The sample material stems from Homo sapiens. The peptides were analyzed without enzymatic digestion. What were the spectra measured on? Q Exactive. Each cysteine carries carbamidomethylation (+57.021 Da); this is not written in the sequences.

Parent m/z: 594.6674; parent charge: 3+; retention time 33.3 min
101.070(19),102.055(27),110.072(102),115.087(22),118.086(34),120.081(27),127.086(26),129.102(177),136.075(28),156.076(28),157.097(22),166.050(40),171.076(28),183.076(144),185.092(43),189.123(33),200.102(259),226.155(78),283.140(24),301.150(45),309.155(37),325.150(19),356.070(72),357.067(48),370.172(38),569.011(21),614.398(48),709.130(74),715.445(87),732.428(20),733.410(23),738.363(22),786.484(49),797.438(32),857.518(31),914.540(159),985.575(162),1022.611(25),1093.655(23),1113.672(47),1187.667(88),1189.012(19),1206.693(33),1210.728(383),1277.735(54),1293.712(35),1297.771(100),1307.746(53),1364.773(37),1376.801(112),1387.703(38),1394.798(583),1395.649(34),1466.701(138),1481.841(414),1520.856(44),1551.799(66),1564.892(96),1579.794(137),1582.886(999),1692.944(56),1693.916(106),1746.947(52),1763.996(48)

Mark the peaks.
118.09 y1 +V, 189.12 y2 +A, 614.40 y6, 715.45 y7 +T, 786.48 y8 +A, 857.52 y9 +A, 914.54 y10 +G, 985.58 y11 +A, 1113.67 y12 +K, 1210.73 y13 +P, 1394.80 y15 +PS, 1481.84 y16 +S, 1582.89 y17 +T, 200.10 b2 +AQ, 301.15 b3 +T, 797.44 b17++, 1376.80 y15-H2O, 1692.94 y18-H2O, 1693.92 y18-NH3, 183.08 b2-NH3, 283.14 b3-H2O, 370.17 b4-H2O, 157.10 internal SP-CO, 185.09 internal SP, 226.16 internal PK, 101.07 Q immonium

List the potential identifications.
AQTSPSPKAGAATGRIVAV (99%)

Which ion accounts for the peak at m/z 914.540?
The ion observed at m/z 914.540 is y10. It represents the last 10 residues (GAATGRIVAV), charge 1+.